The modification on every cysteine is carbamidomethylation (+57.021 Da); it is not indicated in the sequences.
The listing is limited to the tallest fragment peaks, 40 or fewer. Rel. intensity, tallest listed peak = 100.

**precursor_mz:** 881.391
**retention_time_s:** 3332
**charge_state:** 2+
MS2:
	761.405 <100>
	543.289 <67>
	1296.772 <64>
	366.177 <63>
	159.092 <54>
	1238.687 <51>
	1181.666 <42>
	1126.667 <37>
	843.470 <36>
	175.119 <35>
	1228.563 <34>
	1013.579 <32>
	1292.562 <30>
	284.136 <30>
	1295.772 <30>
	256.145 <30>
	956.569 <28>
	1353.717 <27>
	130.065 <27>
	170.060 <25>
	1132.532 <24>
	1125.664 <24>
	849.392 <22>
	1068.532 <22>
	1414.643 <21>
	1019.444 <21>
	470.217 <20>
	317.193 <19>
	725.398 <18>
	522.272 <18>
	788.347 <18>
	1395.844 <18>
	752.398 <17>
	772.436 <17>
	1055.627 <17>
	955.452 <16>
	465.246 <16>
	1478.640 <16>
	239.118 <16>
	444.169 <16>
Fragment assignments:
ion	m/z
y1 +R	175.12
y3 +AA	317.19
y5 +PE	543.29
y9	1019.44
y10 +L	1132.53
y11 +C	1292.56
y12 +W	1478.64
y13++ +P	788.35
b2 +WP	284.14
b3 +W	470.22
y7-CH4SO	725.40
y9-CH4SO	955.45
y10-CH4SO	1068.53
y11-CH4SO	1228.56
y12-CH4SO	1414.64
a2	256.15
precursor-CH4SO++	849.39
internal PWC	444.17
imm W	159.09
Peptide: WPWCLDDM[Oxidation]VPEAAR
Conf.: very strong
Mods: oxidation on M8 | Theoretical neutral mass: 1760.7651 Da | Intensity explained: 42% | Cleavages seen: 8 of 13 | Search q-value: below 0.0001 | Source protein: Methyltransferase (FRAAL5015, Q0RFT6) | Protein's organism: Frankia alni
Probably mixed in: AGLPADGPAGLAEAAALAAR (2+), giving y8 772.44, y9 843.47, y11 1013.58, y13 1181.67, y14 1238.69, y15 1353.72

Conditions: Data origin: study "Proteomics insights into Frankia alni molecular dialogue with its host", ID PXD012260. Organism(s): Frankia alni ACN14a. Recorded for this sample: strain: ACN14a. Proteolysis was carried out with trypsin. MS used: Q Exactive.